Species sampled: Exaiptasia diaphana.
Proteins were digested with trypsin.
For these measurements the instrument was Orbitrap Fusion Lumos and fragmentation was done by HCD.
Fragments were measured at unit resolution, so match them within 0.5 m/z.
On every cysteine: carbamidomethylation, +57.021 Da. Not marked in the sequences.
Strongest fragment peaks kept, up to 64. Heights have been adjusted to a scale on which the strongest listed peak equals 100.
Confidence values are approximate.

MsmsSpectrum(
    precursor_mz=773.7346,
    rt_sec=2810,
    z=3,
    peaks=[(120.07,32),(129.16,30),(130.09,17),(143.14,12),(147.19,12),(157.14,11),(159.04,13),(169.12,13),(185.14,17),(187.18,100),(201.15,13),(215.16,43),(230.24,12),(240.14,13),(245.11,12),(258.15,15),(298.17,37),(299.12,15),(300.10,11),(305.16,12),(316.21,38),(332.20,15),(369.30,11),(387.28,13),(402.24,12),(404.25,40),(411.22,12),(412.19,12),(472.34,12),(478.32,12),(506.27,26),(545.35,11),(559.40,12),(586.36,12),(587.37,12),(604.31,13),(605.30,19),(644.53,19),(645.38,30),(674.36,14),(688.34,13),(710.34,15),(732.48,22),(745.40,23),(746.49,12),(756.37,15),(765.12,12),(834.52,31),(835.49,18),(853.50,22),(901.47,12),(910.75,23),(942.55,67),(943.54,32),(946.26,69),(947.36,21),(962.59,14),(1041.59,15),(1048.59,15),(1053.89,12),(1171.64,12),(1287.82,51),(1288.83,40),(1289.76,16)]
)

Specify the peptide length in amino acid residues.
Peptide length = 21 residues.

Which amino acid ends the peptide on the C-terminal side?
K, that is, lysine.

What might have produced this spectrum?
DVTIADCGSLPVEKPFSVEKK
Confidence: firm
Other possibilities: none

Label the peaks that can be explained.
120.07 imm F; 129.16 y1-H2O; 147.19 y1; 187.18 a2; 215.16 b2; 298.17 b3-H2O; 316.21 b3; 369.30 y6(2+); 387.28 y3-NH3; 404.25 y3; 411.22 b4-H2O; 472.34 a5; 644.53 y11(2+); 834.52 y7; 835.49 y7+i; 901.47 b9-H2O or y16-H2O(2+); 910.75 y16(2+); 946.26 y17(2+); 962.59 y8; 1287.82 y11; 1288.83 y11+i

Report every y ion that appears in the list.
y1, y3, y6, y7, y8, y11, y16 and y17.

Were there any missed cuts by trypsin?
The sequence shows 1: after K20.

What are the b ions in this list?
b2 and b3.

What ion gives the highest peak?
That's a2 at m/z 187.18, in other words the first 2 residues (DV), charge 1+, minus CO.